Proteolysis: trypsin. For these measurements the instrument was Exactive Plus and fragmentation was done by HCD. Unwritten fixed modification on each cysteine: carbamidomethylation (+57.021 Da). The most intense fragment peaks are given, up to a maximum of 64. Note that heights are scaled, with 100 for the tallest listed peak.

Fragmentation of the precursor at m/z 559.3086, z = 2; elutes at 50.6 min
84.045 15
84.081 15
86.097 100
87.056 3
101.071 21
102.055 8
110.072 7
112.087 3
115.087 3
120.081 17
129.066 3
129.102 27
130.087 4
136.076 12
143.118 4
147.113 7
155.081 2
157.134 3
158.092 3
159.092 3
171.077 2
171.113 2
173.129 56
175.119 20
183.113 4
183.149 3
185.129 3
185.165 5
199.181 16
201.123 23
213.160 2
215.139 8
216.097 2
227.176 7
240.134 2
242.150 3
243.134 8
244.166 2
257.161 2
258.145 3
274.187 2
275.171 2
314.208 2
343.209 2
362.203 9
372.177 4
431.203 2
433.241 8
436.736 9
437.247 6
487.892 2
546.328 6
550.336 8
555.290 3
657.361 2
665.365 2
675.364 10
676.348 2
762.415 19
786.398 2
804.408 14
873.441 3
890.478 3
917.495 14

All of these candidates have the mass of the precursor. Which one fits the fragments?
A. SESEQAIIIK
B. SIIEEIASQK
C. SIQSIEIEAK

The peptide is SIIEEIASQK (B). Number of matched b and y ions: 1 for A, 10 for B and 3 for C.

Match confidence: 99%
Peaks accounted for: 84.045 (imm(E-H2O)) | 84.081 (imm(K-NH3)) | 86.097 (imm(L/I)) | 101.071 (imm(Q)) | 102.055 (imm(E)) | 129.102 (y1-H2O) | 130.087 (y1-NH3) | 147.113 (y1) | 157.134 (int. IA-CO) | 173.129 (a2) | 183.113 (b2-H2O) | 185.129 (int. IA) | 199.181 (int. II-CO) | 201.123 (b2) | 215.139 (int. IE-CO) | 216.097 (int. SQ) | 227.176 (int. II) | 243.134 (int. IE) | 257.161 (y2-H2O) | 258.145 (y2-NH3) | 275.171 (y2) | 314.208 (b3) | 362.203 (y3) | 372.177 (int. IEE) | 433.241 (y4) | 546.328 (y5) | 657.361 (y6-H2O) | 675.364 (y6) | 786.398 (y7-H2O) | 804.408 (y7) | 917.495 (y8)